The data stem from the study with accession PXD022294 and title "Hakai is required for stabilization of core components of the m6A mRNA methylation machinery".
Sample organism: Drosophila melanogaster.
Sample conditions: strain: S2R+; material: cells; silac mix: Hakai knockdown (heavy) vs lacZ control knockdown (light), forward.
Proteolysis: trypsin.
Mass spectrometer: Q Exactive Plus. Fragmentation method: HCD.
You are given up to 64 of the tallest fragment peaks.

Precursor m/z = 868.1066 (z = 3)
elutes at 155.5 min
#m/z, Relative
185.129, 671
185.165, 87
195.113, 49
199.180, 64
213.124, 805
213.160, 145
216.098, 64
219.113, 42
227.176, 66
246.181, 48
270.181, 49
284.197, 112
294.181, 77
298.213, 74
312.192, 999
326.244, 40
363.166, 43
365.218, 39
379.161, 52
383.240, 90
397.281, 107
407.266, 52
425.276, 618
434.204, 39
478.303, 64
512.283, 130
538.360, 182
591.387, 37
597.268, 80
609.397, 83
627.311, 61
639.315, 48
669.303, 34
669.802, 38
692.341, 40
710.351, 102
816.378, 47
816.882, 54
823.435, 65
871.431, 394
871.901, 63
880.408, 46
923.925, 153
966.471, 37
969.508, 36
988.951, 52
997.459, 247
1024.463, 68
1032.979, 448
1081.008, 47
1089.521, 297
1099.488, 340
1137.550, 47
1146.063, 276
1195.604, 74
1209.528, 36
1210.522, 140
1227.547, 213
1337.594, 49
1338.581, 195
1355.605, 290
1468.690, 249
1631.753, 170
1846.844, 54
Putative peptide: (ac)-GLVLIAFSQYLQQC(nem)PFDEHVK
Confidence in the match: leaning
Measured neutral mass: 2601.298 Da
Interpreted peaks:
mz,ion
185.129,a2+
185.165,int. LV-CO
195.113,b2-H2O+
199.180,int. LI-CO
213.124,b2+
213.160,int. LV
216.098,int. SQ
219.113,int. AF
227.176,int. LI
246.181,y2+
284.197,a3+
294.181,b3-H2O+
298.213,int. LIA
312.192,b3+
326.244,int. LVL
363.166,int. FSQ
379.161,int. SQY
383.240,y3+
397.281,a4+
407.266,b4-H2O+
425.276,b4+
434.204,int. AFSQ
512.283,y4+
538.360,b5+
591.387,b6-H2O+
609.397,b6+
627.311,y5+
669.303,y10-H2O++
669.802,y10-H2O++ iso1
816.378,y12++
816.882,y12++ iso1
871.431,y7+
871.901,y13-NH3++
880.408,y13++
923.925,y14++
988.951,y15-NH3++
997.459,y15++
1024.463,y16-NH3++
1032.979,y16++
1081.008,y17-NH3++
1089.521,y17++
1099.488,y8+
1137.550,y18-NH3++
1146.063,y18++
1195.604,y19++
1209.528,y9-H2O+
1210.522,y9-NH3+
1227.547,y9+
1337.594,y10-H2O+
1338.581,y10-NH3+
1355.605,y10+
1468.690,y11+
1631.753,y12+
1846.844,y14+